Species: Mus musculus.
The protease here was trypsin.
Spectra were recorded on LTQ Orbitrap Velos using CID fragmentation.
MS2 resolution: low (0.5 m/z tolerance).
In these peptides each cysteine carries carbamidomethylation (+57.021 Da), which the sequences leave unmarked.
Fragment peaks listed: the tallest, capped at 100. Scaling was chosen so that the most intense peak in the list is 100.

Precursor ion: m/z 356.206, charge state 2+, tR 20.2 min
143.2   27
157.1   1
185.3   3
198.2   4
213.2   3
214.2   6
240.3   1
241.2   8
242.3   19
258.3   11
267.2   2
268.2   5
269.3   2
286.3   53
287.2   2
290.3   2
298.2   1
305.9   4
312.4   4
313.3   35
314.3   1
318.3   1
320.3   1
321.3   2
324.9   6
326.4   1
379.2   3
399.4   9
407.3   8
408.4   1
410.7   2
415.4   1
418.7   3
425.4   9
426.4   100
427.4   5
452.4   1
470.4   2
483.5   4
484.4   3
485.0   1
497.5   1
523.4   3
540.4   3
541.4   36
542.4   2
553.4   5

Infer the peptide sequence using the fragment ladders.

Precursor neutral mass is 710.397 Da (m/z 356.206, charge state 2+).

y series from the C-terminal end, starting value H2O + H+ (19.018):
y? 185.3: +166.3 = a stretch that the mass alone does not identify
y? 242.3: +57.0 = G
y? 313.3: +71.0 = A
y? 426.4: +113.1 = L/I
y? 483.5: +57.1 = G
Intact peptide (MH+) less the final y ion: 227.9 = a gap that fits D + L/I, or E + V, or M + P, or N + N (order open)

From the N-terminus, the b series, with one proton (1.007) as its origin:
b? 286.3: +285.3 = a gap that fits E + R, or V + W (order open)
b? 399.4: +113.1 = L/I
b? 470.4: +71.0 = A
Final b -> MH+ less water: 223.0 = a stretch that the mass alone does not identify

Putting the steps together: <gap 227.9>GLAG<gap 166.3>. This is not a full sequence. Mass does not tell L from I, so L stands for either.

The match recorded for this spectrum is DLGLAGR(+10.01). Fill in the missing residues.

227.9 Da is DL, whose residues add up to 228.111.
166.3 Da is R(+10.01), whose residues add up to 166.109.
Whole peptide: calculated 710.395 Da, measured 710.397.

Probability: 98%
Peak identities: 185.3 -> y(1); 242.3 -> y(2); 258.3 -> a(3); 268.2 -> b(3)-H2O; 286.3 -> b(3); 313.3 -> y(3); 399.4 -> b(4); 426.4 -> y(4); 427.4 -> y(4) M+1; 470.4 -> b(5); 483.5 -> y(5)